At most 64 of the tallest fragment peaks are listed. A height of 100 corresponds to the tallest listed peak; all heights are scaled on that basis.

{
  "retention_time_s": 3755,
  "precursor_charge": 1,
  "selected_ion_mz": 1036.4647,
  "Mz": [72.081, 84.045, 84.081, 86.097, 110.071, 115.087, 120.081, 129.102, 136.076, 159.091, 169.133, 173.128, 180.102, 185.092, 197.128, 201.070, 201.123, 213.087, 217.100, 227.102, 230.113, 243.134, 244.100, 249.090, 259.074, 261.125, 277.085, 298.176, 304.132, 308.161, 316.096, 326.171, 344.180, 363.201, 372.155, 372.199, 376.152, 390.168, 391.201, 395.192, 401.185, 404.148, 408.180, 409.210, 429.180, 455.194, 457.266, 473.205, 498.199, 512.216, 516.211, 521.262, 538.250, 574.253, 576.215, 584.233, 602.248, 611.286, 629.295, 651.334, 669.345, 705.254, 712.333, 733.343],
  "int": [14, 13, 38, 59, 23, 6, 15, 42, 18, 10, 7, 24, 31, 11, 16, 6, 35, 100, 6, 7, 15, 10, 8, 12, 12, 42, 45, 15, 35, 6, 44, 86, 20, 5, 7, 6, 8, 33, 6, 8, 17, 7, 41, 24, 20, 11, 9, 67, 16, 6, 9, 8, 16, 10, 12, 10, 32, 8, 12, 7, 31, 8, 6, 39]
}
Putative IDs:
1. SLCPDLM[Oxidation]EI	confident
Chemical formula: C43H73N9O16S2
Calculated mass: 1035.4617 Da
Mass error: -4.1 ppm
Intensity explained: 51%
Source protein: Nucleolar protein 11 (NOL11, Q9H8H0)
Position in protein: 468-476
Organism: Homo sapiens
Observed mass: 1035.457 Da
Peaks accounted for: 84.05 immonium E-H2O; 86.10 immonium L/I; 173.13 a2; 201.12 b2; 243.13 y2-H2O; 304.13 b3; 316.10 internal CPD; 326.17 internal PDL; 344.18 y3-CH4SO; 376.15 internal DLM[Oxidation]; 390.17 y3-H2O; 401.19 b4; 408.18 y3; 429.18 internal LCPD; 457.27 y4-CH4SO; 473.21 internal PDLM[Oxidation]; 498.20 b5-H2O; 516.21 b5; 521.26 y4; 602.25 internal PDLM[Oxidation]E; 611.29 b6-H2O; 629.30 b6; 669.35 y6-CH4SO; 712.33 b7-CH4SO; 733.34 y6

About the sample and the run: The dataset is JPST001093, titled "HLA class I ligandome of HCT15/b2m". This sample is of Homo sapiens origin. Immunopeptidomics study profiling the HLA class I ligandome (peptides presented by HLA class I) of the colorectal cancer cell line HCT15 carrying beta-2-microglobulin (HCT15/b2m). HLA class I complexes were immunoprecipitated with the W6/32 antibody and the eluted peptides analysed by LC-MS/MS; a single run is deposited. The peptides went into the measurement without being digested by a protease. MS used: Q Exactive.